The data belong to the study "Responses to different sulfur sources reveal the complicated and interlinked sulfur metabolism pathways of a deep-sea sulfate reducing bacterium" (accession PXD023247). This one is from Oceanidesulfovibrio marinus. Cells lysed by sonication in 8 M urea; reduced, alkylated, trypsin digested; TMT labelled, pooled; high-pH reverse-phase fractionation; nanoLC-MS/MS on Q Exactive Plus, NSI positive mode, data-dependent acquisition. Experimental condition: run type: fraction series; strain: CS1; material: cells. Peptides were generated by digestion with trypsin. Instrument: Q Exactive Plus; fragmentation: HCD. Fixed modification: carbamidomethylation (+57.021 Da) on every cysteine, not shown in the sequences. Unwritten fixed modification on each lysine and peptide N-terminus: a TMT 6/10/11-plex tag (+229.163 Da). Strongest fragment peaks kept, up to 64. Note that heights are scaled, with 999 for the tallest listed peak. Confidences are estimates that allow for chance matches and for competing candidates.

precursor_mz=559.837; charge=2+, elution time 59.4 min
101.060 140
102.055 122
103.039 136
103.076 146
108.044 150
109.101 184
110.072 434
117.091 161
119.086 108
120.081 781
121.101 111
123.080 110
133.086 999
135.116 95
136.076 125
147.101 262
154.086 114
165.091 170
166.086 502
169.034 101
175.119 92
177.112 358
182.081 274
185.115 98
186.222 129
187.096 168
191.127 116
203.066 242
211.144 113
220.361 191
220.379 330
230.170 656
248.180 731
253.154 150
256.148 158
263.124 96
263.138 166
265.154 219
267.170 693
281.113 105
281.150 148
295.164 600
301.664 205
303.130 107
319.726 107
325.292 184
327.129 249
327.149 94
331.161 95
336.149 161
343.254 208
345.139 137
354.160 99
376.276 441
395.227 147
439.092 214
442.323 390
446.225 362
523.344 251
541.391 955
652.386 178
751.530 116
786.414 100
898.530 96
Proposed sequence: IVVPISDF
P(correct): 99%
Runners-up: none found
Modifications: only the fixed ones; Formula: C51[13C]4H88N9[15N]O14; Bond coverage: 6 of 7; Protein match: WD40 repeat domain-containing protein (DQK91_09075, A0A6P1ZGB4); Protein positions: 416-423; Protein's organism: Oceanidesulfovibrio marinus; Residues the ladder does not order: P4-I5
Marked peaks:
y(1) 166.086
y(2) 281.113
b(1) 343.254
b(2) 442.323
b(3) 541.391
b(5) 751.530
imm F 120.081
whole tag 230.170